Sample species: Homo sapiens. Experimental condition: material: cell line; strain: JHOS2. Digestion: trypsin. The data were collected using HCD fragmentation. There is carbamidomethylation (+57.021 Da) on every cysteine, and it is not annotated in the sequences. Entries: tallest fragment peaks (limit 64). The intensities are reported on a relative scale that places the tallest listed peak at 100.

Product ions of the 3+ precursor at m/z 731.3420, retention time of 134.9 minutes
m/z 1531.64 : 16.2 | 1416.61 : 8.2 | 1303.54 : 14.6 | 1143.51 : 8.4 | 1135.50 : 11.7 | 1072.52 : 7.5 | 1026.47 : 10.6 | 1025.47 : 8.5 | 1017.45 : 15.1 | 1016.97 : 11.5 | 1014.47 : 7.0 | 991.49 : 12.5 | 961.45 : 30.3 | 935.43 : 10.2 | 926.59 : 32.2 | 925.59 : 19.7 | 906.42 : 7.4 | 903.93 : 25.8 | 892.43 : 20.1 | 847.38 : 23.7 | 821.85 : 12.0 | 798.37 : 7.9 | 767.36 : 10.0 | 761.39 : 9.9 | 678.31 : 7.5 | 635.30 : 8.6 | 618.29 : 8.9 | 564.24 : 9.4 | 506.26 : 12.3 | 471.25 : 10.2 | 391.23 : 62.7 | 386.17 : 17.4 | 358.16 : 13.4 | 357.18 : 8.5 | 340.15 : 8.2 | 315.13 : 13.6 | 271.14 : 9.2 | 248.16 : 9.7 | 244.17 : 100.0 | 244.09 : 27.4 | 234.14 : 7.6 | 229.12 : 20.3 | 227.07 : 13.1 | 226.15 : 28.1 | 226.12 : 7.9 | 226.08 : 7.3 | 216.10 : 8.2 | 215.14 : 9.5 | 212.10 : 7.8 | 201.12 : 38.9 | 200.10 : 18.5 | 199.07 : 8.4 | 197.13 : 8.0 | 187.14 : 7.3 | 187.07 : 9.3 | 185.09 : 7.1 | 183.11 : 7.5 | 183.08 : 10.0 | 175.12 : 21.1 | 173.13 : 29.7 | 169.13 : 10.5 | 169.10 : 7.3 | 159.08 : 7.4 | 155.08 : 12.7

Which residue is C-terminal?
Lysine (K)

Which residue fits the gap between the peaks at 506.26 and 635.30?
Subtraction gives 129.04, which matches the residue mass of glutamate (E) (129.04).

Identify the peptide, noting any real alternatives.
AAQDLCEEALRHYEDFPK, very high

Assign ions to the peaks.
244.17	y2
391.23	y3
506.26	y4
635.30	y5
798.37	y6
935.43	y7
767.36	y12²⁺
847.38	y13²⁺
903.93	y14²⁺
961.45	y15²⁺
1025.47	y16²⁺
271.14	b3
386.17	b4
226.15	y2-H2O
1016.97	y16-NH3²⁺
315.13	internal AQD
357.18	internal QDL

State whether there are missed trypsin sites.
Missed after R11; count 1.

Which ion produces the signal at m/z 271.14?
m/z 271.14, ion b3, the first 3 residues (AAQ), charge 1+.

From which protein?
Pre-mRNA-processing factor 6 (PRPF6, O94906), residues 693 to 710.